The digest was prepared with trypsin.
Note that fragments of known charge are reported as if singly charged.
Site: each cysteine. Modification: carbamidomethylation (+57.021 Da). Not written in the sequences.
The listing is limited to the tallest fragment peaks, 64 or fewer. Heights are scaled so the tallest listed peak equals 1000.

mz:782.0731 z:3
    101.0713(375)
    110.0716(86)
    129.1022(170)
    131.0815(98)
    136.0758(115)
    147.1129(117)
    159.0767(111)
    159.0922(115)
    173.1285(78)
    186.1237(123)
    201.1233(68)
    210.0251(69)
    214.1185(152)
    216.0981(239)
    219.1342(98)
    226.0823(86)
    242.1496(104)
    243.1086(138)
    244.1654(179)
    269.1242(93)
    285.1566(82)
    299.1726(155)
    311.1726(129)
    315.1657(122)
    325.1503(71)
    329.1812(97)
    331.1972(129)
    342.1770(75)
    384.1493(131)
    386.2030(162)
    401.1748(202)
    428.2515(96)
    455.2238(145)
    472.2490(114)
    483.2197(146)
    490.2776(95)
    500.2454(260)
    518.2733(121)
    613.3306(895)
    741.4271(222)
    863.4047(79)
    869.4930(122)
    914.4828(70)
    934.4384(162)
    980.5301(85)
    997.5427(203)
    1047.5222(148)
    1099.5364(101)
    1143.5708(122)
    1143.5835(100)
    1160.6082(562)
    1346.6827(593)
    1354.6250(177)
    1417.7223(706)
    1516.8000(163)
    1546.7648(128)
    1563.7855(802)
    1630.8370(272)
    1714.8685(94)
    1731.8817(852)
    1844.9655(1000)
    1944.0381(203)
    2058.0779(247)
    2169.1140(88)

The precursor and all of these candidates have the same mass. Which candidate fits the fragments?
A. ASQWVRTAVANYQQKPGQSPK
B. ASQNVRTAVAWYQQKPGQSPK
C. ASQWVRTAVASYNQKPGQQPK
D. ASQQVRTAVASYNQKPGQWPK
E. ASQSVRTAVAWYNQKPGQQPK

Candidate B. The b and y ions that match come to 11 for A, 18 for B, 5 for C, 5 for D and 6 for E.

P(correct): 0.99
Annotated peaks: 147.1129 (y(1)), 244.1654 (y(2)), 331.1972 (y(3)), 613.3306 (y(6)), 741.4271 (y(7)), 869.4930 (y(8)), 997.5427 (y(9)), 1160.6082 (y(10)), 1346.6827 (y(11)), 1417.7223 (y(12)), 1516.8000 (y(13)), 1844.9655 (y(16)), 1944.0381 (y(17)), 2058.0779 (y(18)), 159.0767 (b(2)), 401.1748 (b(4)), 500.2454 (b(5)), 1731.8817 (b(15)), 129.1022 (y(1)-H2O), 1143.5835 (y(10)-NH3), 914.4828 (y(16)-NH3^2+), 2169.1140 (y(19)-NH3), 269.1242 (b(3)-H2O), 384.1493 (b(4)-NH3), 483.2197 (b(5)-NH3), 980.5301 (b(10)-H2O), 1714.8685 (b(15)-NH3), 131.0815 (a(2)), 472.2490 (a(5)), 186.1237 (int NV-CO), 214.1185 (int NV), 216.0981 (int SQ), 242.1496 (int AVA), 243.1086 (int QN), 342.1770 (int QNV), 101.0713 (immonium Q), 136.0758 (immonium Y), 159.0922 (immonium W)